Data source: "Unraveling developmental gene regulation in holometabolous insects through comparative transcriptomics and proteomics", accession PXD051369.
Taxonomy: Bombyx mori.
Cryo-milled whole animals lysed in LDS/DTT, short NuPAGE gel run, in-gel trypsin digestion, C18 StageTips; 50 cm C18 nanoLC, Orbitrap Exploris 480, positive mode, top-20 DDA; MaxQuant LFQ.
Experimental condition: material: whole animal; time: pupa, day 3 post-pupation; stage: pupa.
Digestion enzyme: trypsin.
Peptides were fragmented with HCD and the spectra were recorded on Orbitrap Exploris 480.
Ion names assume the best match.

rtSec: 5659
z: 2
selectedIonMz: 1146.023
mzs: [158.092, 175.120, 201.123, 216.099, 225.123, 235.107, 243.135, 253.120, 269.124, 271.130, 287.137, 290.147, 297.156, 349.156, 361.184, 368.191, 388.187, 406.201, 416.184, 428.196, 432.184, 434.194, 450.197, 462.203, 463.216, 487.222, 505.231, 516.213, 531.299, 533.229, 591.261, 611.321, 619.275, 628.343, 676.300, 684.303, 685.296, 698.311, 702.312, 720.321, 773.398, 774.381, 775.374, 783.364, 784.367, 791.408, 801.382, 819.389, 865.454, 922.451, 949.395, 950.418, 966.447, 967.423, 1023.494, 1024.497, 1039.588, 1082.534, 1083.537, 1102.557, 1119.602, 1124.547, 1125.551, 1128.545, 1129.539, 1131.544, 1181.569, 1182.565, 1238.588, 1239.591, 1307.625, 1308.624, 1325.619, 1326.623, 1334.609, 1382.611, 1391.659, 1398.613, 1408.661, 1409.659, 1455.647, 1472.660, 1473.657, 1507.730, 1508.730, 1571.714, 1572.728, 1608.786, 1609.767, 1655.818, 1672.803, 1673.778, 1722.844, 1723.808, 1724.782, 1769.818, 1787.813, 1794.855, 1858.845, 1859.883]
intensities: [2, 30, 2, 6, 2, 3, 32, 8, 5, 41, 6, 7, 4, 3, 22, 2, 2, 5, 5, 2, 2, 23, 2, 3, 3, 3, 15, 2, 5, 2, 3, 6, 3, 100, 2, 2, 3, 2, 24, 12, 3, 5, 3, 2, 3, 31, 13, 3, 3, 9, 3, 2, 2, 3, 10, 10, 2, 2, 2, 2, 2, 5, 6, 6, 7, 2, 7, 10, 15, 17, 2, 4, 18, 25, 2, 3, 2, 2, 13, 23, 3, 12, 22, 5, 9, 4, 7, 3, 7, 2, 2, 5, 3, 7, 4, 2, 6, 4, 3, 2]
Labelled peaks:
mz,ion
175.120,y1
290.147,y2
361.184,y3
628.343,y6
791.408,y7
922.451,y8
1023.494,y9
1124.547,y10
1181.569,y11
1238.588,y12
1325.619,y13
1472.660,y14
1571.714,y15
271.130,b2
434.194,b3
505.231,b4
619.275,b5
720.321,b6
819.389,b7
158.092,y1-NH3
611.321,y6-NH3
773.398,y7-H2O
774.381,y7-NH3
1408.661,y14-CH4SO
1507.730,y15-CH4SO
253.120,b2-H2O
416.184,b3-H2O
487.222,b4-H2O
702.312,b6-H2O
801.382,b7-H2O
949.395,b8-NH3
243.135,a2
406.201,a3
201.123,int(TV)
216.099,int(NT)
235.107,int(YA)
269.124,int(ANT-H2O)
287.137,int(ANT)
450.197,int(YANT)
462.203,int(NTVM(ox))
1024.497,y9 isotope
1125.551,y10 isotope
1182.565,y11 isotope
1239.591,y12 isotope
1326.623,y13 isotope
1572.728,y15 isotope
Match: (ac)-DLYANTVM(ox)SGGTTMYPGIADR (very likely, 85%); or another sequence or form (long shot, 15%)
PTMs: acetylation on the N-terminus and oxidation on M8
Calculated mass: 2290.0246 Da
Protein: Actin, muscle-type A1 (P07836)
Position in protein: 293-313
Organism: Bombyx mori
Observed mass: 2290.031 Da